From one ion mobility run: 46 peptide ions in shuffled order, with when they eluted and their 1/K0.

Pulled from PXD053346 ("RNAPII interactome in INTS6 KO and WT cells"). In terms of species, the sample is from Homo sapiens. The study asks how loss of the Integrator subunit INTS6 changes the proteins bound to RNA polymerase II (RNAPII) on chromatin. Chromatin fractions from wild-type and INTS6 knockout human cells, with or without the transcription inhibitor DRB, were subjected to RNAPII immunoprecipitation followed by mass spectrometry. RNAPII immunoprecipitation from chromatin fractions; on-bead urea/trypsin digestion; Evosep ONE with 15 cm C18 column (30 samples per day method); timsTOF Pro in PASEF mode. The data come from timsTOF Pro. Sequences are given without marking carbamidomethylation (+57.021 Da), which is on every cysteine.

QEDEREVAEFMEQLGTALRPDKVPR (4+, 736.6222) RT 39.7 min; 1/K0 = 0.938
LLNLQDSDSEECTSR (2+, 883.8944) RT 19.6 min; 1/K0 = 1.030
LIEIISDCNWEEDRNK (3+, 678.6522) RT 27.6 min; 1/K0 = 0.871
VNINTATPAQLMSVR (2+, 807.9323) RT 29.4 min; 1/K0 = 1.050
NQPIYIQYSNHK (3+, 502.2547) RT 16.7 min; 1/K0 = 0.779
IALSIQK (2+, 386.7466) RT 18.2 min; 1/K0 = 0.732
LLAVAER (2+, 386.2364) RT 14.3 min; 1/K0 = 0.757
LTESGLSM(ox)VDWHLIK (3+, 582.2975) RT 30.3 min; 1/K0 = 0.828
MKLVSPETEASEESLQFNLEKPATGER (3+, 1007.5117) RT 27.5 min; 1/K0 = 1.119
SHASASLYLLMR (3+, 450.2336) RT 27.1 min; 1/K0 = 0.767
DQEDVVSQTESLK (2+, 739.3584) RT 18.8 min; 1/K0 = 0.966
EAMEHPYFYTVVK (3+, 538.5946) RT 24.4 min; 1/K0 = 0.876
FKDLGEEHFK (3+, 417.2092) RT 13.5 min; 1/K0 = 0.743
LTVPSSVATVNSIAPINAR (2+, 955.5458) RT 31.2 min; 1/K0 = 1.132
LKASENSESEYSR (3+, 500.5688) RT 7.7 min; 1/K0 = 0.765
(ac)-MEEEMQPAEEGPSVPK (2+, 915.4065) RT 26.0 min; 1/K0 = 1.087
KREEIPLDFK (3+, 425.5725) RT 18.2 min; 1/K0 = 0.729
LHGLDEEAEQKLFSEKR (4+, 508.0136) RT 20.3 min; 1/K0 = 0.765
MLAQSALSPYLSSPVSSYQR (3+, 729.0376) RT 32.9 min; 1/K0 = 0.935
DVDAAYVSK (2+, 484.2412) RT 12.9 min; 1/K0 = 0.806
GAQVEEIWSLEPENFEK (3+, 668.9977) RT 35.9 min; 1/K0 = 0.897
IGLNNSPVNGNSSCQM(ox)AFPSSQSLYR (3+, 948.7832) RT 27.2 min; 1/K0 = 0.983
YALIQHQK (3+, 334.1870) RT 10.5 min; 1/K0 = 0.681
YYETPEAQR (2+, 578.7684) RT 11.0 min; 1/K0 = 0.859
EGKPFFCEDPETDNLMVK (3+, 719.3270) RT 27.8 min; 1/K0 = 0.896
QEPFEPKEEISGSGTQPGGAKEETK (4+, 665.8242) RT 14.5 min; 1/K0 = 0.918
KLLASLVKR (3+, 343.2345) RT 14.1 min; 1/K0 = 0.705
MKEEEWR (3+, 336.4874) RT 9.9 min; 1/K0 = 0.677
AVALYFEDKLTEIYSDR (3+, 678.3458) RT 35.7 min; 1/K0 = 0.897
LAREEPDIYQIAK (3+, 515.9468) RT 20.4 min; 1/K0 = 0.798
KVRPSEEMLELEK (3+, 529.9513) RT 16.6 min; 1/K0 = 0.825
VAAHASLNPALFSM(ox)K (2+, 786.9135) RT 22.1 min; 1/K0 = 1.033
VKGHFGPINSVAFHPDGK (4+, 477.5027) RT 17.9 min; 1/K0 = 0.808
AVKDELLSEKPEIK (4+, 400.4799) RT 17.9 min; 1/K0 = 0.751
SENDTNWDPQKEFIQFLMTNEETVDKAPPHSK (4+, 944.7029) RT 41.1 min; 1/K0 = 1.027
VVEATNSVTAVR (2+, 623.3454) RT 14.1 min; 1/K0 = 0.861
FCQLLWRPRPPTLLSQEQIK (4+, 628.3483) RT 30.3 min; 1/K0 = 0.918
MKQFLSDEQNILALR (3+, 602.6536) RT 30.4 min; 1/K0 = 0.835
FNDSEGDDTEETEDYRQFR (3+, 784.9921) RT 17.9 min; 1/K0 = 0.931
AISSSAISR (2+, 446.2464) RT 10.6 min; 1/K0 = 0.777
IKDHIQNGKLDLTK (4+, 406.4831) RT 11.7 min; 1/K0 = 0.763
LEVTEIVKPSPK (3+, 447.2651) RT 19.9 min; 1/K0 = 0.829
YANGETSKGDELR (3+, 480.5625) RT 8.2 min; 1/K0 = 0.751
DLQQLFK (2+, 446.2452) RT 29.5 min; 1/K0 = 0.775
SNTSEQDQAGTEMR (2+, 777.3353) RT 8.5 min; 1/K0 = 0.938
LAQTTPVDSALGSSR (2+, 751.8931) RT 18.6 min; 1/K0 = 0.974